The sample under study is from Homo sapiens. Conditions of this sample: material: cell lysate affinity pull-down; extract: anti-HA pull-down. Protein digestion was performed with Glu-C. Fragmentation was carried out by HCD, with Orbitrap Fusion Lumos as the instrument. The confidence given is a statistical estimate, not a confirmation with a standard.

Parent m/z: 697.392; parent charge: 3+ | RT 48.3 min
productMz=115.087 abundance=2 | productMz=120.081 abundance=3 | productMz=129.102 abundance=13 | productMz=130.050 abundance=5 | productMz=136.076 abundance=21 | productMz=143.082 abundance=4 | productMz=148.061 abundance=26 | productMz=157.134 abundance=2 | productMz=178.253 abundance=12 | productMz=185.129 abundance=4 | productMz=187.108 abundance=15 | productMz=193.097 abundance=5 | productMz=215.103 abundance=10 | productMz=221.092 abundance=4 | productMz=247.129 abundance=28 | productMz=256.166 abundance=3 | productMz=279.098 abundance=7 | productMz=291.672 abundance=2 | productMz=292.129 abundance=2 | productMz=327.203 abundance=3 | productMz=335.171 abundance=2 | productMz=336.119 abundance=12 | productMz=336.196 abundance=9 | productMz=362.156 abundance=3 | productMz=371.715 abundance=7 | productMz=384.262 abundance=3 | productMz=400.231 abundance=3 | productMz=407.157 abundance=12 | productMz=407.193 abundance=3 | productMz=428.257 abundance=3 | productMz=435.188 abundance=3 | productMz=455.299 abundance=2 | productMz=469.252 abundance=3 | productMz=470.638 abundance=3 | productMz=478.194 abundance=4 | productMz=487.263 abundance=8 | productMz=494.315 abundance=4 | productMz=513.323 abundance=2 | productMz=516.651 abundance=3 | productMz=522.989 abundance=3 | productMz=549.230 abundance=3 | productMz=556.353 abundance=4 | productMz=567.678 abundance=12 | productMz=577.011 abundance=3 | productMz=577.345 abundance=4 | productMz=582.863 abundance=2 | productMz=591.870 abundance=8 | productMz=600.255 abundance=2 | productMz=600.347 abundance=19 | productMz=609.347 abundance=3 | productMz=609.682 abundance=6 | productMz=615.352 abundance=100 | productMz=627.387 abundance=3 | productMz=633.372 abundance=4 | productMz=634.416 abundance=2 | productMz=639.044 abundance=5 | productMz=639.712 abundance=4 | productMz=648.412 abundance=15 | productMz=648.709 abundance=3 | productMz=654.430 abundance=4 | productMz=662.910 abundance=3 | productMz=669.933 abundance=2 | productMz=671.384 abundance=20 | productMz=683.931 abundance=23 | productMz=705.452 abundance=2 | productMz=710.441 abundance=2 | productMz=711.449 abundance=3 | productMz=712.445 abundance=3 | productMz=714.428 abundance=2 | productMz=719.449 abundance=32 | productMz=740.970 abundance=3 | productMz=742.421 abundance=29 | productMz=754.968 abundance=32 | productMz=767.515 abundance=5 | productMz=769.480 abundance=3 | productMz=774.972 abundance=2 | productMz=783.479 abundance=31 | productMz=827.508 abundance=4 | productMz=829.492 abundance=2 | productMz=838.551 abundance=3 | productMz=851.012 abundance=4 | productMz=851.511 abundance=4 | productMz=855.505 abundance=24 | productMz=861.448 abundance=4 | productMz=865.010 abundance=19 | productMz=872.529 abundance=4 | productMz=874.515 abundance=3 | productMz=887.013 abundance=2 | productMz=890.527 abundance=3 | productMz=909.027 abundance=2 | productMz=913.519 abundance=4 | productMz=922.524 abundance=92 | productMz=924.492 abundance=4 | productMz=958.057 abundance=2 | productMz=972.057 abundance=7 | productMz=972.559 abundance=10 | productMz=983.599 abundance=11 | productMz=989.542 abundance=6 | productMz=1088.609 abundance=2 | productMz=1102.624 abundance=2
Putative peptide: RSGVSLAALKKALAAAGYDVE (99%)
Modified residues: none
Calculated monoisotopic mass: 2089.1532 Da
Bonds covered: 17 of 20
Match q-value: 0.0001
Precursor neutral mass: 2089.154 Da
Stretches of unproven order: R1-V4
Annotated peaks: 115.087 [internal AA-28], 130.050 [y_1-18], 136.076 [imm. Y], 143.082 [internal AA], 148.061 [y_1], 157.134 [internal LA-28], 185.129 [internal LA], 187.108 [internal VS], 193.097 [internal GY-28], 215.103 [internal DV], 221.092 [internal GY], 247.129 [y_2], 256.166 [internal LAA], 279.098 [internal YD], 291.672 [b_6-18(2+)], 292.129 [internal AGY], 327.203 [internal ALAA], 336.119 [internal GYD], 336.196 [b_7(2+)], 362.156 [y_3], 371.715 [b_8(2+)], 384.262 [internal AALK], 400.231 [b_4], 407.157 [internal AGYD], 428.257 [b_9(2+)], 435.188 [internal GYDV], 469.252 [b_5-18], 487.263 [b_5], 556.353 [b_11(2+)], 582.863 [b_12-18(2+)], 591.870 [b_12(2+)], 600.347 [b_6], 648.412 [b_13(2+)], 671.384 [b_7], 683.931 [b_14(2+)], 710.441 [b_15-18(2+)], 714.428 [a_8], 719.449 [b_15(2+)], 742.421 [b_8], 754.968 [b_16(2+)], 774.972 [b_17-17(2+)], 783.479 [b_17(2+)], 827.508 [a_9], 855.505 [b_9], 865.010 [b_18(2+)], 913.519 [b_19-18(2+)], 922.524 [b_19(2+)], 972.057 [b_20(2+)], 972.559 [b_20(2+) isotope], 983.599 [b_10]